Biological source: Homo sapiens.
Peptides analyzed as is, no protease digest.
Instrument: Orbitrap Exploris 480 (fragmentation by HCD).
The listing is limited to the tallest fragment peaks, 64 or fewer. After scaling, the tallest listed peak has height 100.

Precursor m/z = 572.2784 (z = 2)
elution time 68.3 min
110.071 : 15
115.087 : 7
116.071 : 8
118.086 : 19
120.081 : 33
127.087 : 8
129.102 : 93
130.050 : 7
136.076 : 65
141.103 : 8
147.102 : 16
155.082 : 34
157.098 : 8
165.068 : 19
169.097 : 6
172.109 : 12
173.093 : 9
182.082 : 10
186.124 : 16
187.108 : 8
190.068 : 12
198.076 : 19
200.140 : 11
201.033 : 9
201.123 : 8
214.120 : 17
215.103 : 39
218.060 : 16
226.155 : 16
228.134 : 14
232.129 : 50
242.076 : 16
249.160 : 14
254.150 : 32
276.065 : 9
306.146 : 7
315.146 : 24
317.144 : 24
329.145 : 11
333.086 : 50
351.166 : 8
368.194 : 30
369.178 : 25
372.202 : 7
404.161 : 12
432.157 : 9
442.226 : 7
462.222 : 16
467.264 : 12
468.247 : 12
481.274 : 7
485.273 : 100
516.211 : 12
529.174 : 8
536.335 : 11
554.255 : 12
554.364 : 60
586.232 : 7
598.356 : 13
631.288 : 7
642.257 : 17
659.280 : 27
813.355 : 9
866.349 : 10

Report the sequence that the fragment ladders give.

At charge 2+, a precursor m/z of 572.2784 gives a neutral mass of 1142.542 Da.

y ladder from the C-terminus, baseline water + proton = 19.018:
y1 118.086: +99.068 = V
y2 232.129: +114.043 = N
y? 485.273: +253.144 = maybe P + R; order not shown
y? 598.356: +113.083 = L/I
Last y -> MH+ (whole peptide): 545.19 = an unread stretch

b ladder from the N-terminus, baseline proton = 1.007:
b2 218.060: +217.053 = maybe C(+57.02) + G; order not shown
b3 333.086: +115.026 = D
b4 432.157: +99.071 = V
b6 659.280: +227.123 = maybe A + R, or L/I + N, or Q + V; order not shown
b8 813.355: +154.075 = maybe G + P; order not shown
Spacing between the final b ion and MH+ minus water: 312.18 = a mass that would fit R + R

Across the two ladders, b 432.157 to the complement of y 598.356: 114.04 = N
Across the two ladders, b 813.355 to the complement of y 232.129: 99.07 = V

The steps fix <gap 217.053>DVNL<gap 154.075>VNV, where a mass stands for residues that they leave open. Each L may be isoleucine.

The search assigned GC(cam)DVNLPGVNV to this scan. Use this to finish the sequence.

Gap 217.053 -> GC(cam) (217.052)
Gap 154.075 -> PG (154.074)
Whole peptide: calculated 1142.539 Da, measured 1142.542.

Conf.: 0.99
Fragment assignments:
* 118.086 = y1+
* 232.129 = y2+
* 485.273 = y5+
* 598.356 = y6+
* 218.060 = b2+
* 333.086 = b3+
* 432.157 = b4+
* 659.280 = b6+
* 813.355 = b8+
* 214.120 = y2-H2O+
* 215.103 = y2-NH3+
* 468.247 = y5-NH3+
* 529.174 = b5-NH3+
* 642.257 = b6-NH3+
* 404.161 = a4+
* 631.288 = a6+
* 254.150 = PGV internal
* 329.145 = DVN internal
* 368.194 = PGVN internal
* 442.226 = DVNL internal